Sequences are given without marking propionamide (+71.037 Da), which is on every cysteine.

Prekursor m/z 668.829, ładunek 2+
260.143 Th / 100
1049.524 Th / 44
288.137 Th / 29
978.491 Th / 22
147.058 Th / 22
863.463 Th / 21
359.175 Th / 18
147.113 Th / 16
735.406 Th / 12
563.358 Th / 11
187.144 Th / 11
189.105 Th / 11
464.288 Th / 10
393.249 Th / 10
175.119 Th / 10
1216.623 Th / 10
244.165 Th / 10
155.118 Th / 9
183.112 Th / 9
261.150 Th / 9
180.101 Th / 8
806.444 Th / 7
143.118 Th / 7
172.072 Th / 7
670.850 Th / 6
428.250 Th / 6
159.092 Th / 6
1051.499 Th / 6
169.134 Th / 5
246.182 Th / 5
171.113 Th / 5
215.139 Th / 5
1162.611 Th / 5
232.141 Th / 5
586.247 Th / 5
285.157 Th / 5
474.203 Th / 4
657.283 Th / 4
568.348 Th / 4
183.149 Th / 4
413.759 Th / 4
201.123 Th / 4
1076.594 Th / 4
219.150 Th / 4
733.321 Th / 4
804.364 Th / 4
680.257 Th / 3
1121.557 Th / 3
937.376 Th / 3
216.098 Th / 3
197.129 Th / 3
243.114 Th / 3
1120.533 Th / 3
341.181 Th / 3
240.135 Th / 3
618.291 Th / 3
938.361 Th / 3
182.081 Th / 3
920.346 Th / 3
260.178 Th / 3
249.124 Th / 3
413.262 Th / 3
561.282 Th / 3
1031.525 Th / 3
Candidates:
  CLADGAGDVAFVK (prob. 99%)
PTMs: only the fixed ones
Molecular formula: C58H93N15O19S
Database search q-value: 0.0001
Precursor neutral mass: 1335.643 Da
Fragment ions: 143.118 is VA-CO internal; 147.058 is a1; 147.113 is y1; 171.113 is VA internal; 246.182 is y2; 260.143 is a2; 288.137 is b2; 359.175 is b3; 393.249 is y3; 464.288 is y4; 474.203 is b4; 563.358 is y5; 735.406 is y7; 806.444 is y8; 863.463 is y9; 978.491 is y10; 1031.525 is y11-H2O; 1049.524 is y11; 1162.611 is y12

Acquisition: The peptides come from proteins digested with trypsin. Instrument: Orbitrap Exploris 240 (fragmentation by HCD).